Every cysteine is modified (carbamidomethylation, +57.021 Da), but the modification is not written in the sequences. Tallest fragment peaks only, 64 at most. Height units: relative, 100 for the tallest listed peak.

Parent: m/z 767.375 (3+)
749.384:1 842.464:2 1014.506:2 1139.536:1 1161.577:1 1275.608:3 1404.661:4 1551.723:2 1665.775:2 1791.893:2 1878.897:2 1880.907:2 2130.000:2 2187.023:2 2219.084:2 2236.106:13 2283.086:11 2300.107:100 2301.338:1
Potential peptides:
1) LGNHGLIHGDFNEFNLM(ox)LDK 0.99
Elemental formula: C102H154N28O31S; Taxon: Mus musculus; Neutral mass: 2299.103 Da; Stretches of unproven order: N3-H4, G5-H8, G9-D10, L16-K20
Annotation: 2300.107 [p]; 1404.661 [b13]; 1275.608 [b12]; 1014.506 [b10]; 2130.000 [y18]; 1551.723 [b14]; 1878.897 [y16]; 842.464 [b8]; 1665.775 [b15]; 2187.023 [y19]; 749.384 [y6]; 1139.536 [y9]; 1161.577 [b11]

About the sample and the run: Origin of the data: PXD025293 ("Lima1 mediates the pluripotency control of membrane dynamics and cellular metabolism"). The sample was sourced from Mus musculus. The sample: treatment: proximity-dependent biotinylation of Lima1 interactors; extract: anti-biotin antibody enrichment of biotinylated peptides. The peptides result from digestion with trypsin. Instrument of acquisition: timsTOF Pro. The software merged each recognised isotope cluster into one peak at charge 1.